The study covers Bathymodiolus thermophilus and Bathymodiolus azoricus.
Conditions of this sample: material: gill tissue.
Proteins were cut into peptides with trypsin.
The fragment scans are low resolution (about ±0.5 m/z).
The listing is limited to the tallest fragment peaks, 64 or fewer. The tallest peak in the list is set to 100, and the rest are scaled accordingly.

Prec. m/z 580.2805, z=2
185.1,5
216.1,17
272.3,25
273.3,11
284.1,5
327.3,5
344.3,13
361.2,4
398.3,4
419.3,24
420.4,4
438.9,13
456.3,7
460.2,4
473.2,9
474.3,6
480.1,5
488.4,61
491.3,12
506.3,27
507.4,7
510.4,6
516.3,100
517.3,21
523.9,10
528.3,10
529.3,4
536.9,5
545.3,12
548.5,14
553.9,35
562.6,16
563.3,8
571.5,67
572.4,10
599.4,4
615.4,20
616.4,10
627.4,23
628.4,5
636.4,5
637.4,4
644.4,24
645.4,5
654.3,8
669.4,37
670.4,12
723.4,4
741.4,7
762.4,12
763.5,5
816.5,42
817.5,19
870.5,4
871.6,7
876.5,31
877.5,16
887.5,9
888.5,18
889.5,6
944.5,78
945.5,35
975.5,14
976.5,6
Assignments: y2 (272.3), y3 (419.3), y4 (506.3), y5 (669.4), y6 (816.5), y7 (887.5), y8 (944.5), y9++ (536.9), b2 (216.1), b4 (344.3), b5 (491.3), b6 (654.3), b7 (741.4), b8 (888.5), b4-NH3 (327.3), b6-H2O (636.4), b7-H2O (723.4), b8-NH3 (871.6), parent-H2O++ (571.5), y3 13C (420.4), y4 13C (507.4), y5 13C (670.4), y6 13C (817.5), b8 13C (889.5), y8 13C (945.5)
Best hit: SQGAFYSFPR
Probability: 0.99
Alternative assignments: none in contention
Elemental formula: C54H74N14O15
Calculated mass: 1158.5458 Da
Mass error: +0.6 ppm
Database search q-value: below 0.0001
Stretches of unproven order: P9-R10